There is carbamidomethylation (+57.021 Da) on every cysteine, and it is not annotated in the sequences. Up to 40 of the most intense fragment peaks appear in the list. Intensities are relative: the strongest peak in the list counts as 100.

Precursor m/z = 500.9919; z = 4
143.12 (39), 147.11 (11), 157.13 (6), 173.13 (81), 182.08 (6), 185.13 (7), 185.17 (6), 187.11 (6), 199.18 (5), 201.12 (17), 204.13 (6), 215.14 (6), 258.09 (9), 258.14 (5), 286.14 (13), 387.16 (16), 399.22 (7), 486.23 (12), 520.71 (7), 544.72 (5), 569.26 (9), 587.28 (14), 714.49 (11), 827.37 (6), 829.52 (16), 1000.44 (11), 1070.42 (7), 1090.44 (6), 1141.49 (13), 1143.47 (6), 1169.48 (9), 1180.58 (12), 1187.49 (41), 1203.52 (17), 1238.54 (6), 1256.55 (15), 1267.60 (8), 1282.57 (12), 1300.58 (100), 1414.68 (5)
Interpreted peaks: y1 = 147.11 | b3 = 387.16 | b4 = 486.23 | b5-H2O = 569.26 | b5 = 587.28 | y10 = 1180.58 | y11 = 1267.60 | y12 = 1414.68
Rank 1: DRDVTFSPATIEEELIK and a calcium ion in place of two protons (+37.947 Da), position not fixed by the fragments - 40%

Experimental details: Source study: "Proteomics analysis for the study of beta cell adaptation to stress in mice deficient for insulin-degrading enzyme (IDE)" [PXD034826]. Taxon: Mus musculus. Recorded for this sample: strain: NOD; material: pancreatic islets. The proteins had been digested by trypsin. The instrument used was timsTOF. Fragment m/z values are singly charged equivalents where a charge could be assigned, and as recorded otherwise.